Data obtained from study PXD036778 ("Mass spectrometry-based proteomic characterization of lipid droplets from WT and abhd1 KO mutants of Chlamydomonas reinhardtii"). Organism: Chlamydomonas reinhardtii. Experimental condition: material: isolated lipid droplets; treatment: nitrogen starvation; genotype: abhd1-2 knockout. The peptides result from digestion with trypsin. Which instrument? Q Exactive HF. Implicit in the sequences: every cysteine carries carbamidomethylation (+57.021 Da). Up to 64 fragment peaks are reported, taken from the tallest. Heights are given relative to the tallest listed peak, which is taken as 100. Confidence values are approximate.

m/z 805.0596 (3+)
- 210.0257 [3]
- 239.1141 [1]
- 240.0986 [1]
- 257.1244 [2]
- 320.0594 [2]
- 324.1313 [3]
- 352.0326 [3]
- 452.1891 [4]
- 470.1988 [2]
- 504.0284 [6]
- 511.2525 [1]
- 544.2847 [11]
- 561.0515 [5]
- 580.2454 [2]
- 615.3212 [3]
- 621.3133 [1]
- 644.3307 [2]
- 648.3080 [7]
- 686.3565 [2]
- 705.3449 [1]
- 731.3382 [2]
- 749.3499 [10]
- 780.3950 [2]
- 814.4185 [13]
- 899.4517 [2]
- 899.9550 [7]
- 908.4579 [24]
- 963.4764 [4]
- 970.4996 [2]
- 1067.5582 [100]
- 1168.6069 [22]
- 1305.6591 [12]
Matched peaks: 544.2847 = y5 | 615.3212 = y6 +A | 686.3565 = y7 +A | 814.4185 = y8 +Q | 970.4996 = y10 +GV | 1067.5582 = y11 +P | 1168.6069 = y12 +T | 1305.6591 = y13 +H | 908.4579 = y19++ | 470.1988 = b4 | 644.3307 = y13-H2O++ | 899.4517 = y19-H2O++ | 963.4764 = y20-H2O++ | 324.1313 = b3-H2O | 452.1891 = b4-H2O | 580.2454 = b5-H2O | 239.1141 = int. HT | 257.1244 = int. QQ | 511.2525 = int. PAAAAE
Best hit: [+27.9949]-QGQQQPAAAAEHTPGVQAAPTGNR (0.35); or other (0.65)